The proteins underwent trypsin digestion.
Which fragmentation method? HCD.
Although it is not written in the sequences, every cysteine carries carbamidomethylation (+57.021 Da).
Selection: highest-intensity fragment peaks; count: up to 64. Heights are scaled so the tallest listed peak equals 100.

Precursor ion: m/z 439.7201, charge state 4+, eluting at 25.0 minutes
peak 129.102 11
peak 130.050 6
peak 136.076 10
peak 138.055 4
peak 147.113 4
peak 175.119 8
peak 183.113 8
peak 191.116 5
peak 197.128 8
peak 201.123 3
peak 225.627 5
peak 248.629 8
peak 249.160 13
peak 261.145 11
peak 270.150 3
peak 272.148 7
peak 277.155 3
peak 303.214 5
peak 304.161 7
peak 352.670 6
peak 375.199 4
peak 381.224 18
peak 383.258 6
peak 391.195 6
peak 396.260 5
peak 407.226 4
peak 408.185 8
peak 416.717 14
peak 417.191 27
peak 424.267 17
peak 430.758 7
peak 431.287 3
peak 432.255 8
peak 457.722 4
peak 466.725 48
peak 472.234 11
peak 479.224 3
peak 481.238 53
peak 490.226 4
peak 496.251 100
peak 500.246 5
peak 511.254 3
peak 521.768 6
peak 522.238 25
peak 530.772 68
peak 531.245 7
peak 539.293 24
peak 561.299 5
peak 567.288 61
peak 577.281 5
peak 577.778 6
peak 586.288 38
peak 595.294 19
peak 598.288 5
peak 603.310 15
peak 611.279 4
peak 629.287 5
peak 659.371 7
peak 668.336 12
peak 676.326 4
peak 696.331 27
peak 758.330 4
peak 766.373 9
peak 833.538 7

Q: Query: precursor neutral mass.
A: Applying (m/z − 1.00728) × 4 yields 1754.851 Da.

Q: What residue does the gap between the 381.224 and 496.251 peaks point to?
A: Observed 115.027, residue mass 115.027, matched to aspartate (D).

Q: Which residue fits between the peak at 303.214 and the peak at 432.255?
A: The interval measures 129.041 and matches glutamate (E), residue mass 129.043.

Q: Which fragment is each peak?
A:
m/z 147.113: y1 +K
m/z 303.214: y2 +R
m/z 432.255: y3 +E
m/z 561.299: y4 +E
m/z 676.326: y5 +D
m/z 416.717: y6^2+ +R
m/z 481.238: y7^2+ +E
m/z 530.772: y8^2+ +V
m/z 595.294: y9^2+ +E
m/z 766.373: y12^2+ +RDA
m/z 511.254: y12^3+
m/z 381.224: b3 +[Gln->pyro-Glu]-QLR
m/z 191.116: b3^2+
m/z 496.251: b4 +D
m/z 248.629: b4^2+
m/z 567.288: b5 +A
m/z 696.331: b6 +E
m/z 598.288: b10^2+
m/z 129.102: y1-H2O
m/z 272.148: y4-H2O^2+
m/z 472.234: y7-H2O^2+
m/z 521.768: y8-H2O^2+
m/z 586.288: y9-H2O^2+
m/z 479.224: b4-NH3
m/z 197.128: a2
m/z 539.293: a5
m/z 668.336: a6
m/z 500.246: int(VERD)

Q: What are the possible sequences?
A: [Gln->pyro-Glu]-QLRDAEVERDEERK
Probability: 99%

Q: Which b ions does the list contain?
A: b3, b4, b5, b6 and b10.

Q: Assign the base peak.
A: m/z 496.251 is identified as b4, representing the first 4 residues (QLRD), charge 1+.

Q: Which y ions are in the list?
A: y1, y2, y3, y4, y5, y6, y7, y8, y9 and y12.